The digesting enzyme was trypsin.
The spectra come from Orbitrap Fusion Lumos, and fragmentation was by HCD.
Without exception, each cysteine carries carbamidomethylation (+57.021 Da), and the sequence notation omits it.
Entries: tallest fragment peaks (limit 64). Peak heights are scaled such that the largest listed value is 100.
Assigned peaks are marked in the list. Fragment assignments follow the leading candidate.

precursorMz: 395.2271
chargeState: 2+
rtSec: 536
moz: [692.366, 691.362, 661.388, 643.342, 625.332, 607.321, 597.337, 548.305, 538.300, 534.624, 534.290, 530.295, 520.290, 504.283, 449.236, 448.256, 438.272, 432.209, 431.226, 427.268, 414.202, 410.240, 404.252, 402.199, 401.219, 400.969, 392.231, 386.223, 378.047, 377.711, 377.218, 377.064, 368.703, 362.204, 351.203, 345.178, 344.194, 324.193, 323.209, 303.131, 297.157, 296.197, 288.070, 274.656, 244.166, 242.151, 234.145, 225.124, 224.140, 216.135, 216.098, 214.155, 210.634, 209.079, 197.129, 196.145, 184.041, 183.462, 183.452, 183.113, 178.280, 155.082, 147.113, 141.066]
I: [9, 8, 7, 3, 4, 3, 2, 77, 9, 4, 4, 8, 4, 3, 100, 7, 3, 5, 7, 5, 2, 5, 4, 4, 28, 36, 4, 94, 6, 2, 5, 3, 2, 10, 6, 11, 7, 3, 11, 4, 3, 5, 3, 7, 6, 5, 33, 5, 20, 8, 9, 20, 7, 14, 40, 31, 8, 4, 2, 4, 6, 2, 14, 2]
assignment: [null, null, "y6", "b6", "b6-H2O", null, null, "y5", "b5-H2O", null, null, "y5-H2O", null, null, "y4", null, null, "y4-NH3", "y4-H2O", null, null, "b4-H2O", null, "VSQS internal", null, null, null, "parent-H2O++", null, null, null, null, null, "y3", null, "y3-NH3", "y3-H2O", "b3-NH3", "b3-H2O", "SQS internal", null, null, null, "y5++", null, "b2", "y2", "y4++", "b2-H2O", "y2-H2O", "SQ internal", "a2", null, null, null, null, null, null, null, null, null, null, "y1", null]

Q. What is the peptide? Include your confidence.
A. QLVSQSK
Reliability: 99%
Also possible: none in contention